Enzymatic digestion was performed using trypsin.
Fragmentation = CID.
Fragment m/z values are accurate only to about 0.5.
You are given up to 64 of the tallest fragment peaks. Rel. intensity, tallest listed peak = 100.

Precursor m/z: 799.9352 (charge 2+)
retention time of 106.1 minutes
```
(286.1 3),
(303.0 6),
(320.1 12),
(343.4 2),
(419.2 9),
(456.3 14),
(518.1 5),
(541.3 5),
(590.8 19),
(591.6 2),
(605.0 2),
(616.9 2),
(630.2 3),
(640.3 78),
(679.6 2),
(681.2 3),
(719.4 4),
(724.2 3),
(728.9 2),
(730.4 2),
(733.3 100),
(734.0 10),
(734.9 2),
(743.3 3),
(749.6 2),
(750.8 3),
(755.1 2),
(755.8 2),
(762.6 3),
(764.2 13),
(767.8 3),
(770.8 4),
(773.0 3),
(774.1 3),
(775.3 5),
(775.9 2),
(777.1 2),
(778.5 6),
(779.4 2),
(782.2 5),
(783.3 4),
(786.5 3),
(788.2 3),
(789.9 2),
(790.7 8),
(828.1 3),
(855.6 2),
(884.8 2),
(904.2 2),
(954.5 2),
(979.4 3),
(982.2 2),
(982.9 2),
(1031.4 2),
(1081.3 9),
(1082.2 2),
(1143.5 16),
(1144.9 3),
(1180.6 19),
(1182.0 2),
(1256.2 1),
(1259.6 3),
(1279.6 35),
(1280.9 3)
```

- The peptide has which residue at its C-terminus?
  Aspartate, D.

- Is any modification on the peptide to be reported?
  Yes. Reportable: a TMT 6/10/11-plex tag on the N-terminus.

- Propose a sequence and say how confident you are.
  [TMT6plex]-IIPGADADVVVWD 99%

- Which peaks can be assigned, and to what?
  y(2)-NH3 at 303.0, y(2) at 320.1, y(3) at 419.2, b(2) at 456.3, y(4) at 518.1, b(6)-H2O at 778.5, precursor-H2O++ at 790.7, y(11) at 1143.5, b(10) at 1180.6, b(11) at 1279.6

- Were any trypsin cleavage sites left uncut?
  None were missed.

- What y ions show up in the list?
  y2, y3, y4 and y11.